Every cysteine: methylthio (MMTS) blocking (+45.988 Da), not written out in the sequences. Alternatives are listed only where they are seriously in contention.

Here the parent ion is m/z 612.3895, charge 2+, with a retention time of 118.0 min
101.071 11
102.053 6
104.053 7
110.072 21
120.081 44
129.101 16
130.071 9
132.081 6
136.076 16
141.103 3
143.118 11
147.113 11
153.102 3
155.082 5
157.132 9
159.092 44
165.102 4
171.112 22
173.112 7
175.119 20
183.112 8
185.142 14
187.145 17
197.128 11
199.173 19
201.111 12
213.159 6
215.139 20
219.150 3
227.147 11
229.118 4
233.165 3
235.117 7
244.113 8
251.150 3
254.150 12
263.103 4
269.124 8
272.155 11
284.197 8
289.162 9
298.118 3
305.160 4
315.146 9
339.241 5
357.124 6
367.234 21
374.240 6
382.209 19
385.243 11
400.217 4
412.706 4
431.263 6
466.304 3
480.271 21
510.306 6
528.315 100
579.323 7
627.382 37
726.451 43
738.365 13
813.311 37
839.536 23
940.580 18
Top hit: LGLTLVVPGGGIK
P(correct): 99%
Modified residues: none
Chemical formula: C57H102N14O15
Mass error: -0.4 ppm
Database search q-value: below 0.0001
Organism: Gallus gallus
Labelled peaks: y(6) (528.32) | y(8) (726.45) | y(7) (627.38) | y(9) (839.54) | b(2) (171.11) | b(4)-H2O (367.23) | int PGGGI (382.21) | y(10) (940.58) | y(1)-H2O (129.10) | int VPG (254.15) | y(1) (147.11) | b(4) (385.24) | a(2) (143.12) | b(3) (284.20) | int PGGG (269.12) | y(5) (431.26) | y(4) (374.24) | b(2)-H2O (153.10)

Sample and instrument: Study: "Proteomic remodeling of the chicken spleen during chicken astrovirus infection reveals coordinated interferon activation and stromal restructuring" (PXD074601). Material from Gallus gallus was analysed. Sample details: strain: specific-pathogen-free White Leghorn; material: spleen; time: 4 days post-infection. The sample was digested using trypsin. MS instrument: Q Exactive.